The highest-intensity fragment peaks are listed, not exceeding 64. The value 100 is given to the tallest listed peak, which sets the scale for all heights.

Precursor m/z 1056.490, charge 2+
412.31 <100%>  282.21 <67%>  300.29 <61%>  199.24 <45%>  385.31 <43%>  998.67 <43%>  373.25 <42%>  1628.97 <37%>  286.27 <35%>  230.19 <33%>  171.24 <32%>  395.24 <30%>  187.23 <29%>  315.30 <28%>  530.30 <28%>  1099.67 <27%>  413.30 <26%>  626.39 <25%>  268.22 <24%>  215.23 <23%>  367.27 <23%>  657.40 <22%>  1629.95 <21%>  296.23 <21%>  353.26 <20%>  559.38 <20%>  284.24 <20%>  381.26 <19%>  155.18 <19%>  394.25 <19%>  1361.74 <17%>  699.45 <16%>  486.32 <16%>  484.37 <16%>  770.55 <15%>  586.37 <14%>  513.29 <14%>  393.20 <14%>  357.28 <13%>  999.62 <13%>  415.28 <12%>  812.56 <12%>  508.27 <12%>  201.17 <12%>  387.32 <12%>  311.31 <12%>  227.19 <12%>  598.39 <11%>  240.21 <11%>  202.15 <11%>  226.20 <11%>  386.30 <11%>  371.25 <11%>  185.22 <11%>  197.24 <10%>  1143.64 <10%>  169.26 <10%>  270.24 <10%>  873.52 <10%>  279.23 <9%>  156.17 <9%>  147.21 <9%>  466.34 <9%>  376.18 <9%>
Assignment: NDYDFDGIDLAWQFPPAK
Match confidence: 0.99
Mods: none; Elemental formula: C99H134N22O30; Theoretical neutral mass: 2110.9636 Da; Matched intensity: 24%; Protein: Chitinase-like protein EN03 isoform X1 (LOC413324, A0A7M7IRR6); Stretches of unproven order: N1-D2, F5-D6, G7-A11, W12-Q13, P16-A17
Peaks accounted for:
412.31: y4
230.19: b2
395.24: y4-NH3
315.30: y3
413.30: y4 13C
559.38: y5
394.25: y4-H2O
770.55: b6
393.20: b3
508.27: b4
201.17: y2-NH3
873.52: y7
147.21: y1
376.18: b3-NH3

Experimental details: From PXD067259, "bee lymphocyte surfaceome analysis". The sample is from Apis mellifera. Experimental condition: material: hemocytes; extract: cell-surface tryptic shaving peptides. Digestion protease: trypsin. These are HCD spectra acquired on Orbitrap Exploris 240. Expect fragment mass errors of up to 0.5 m/z.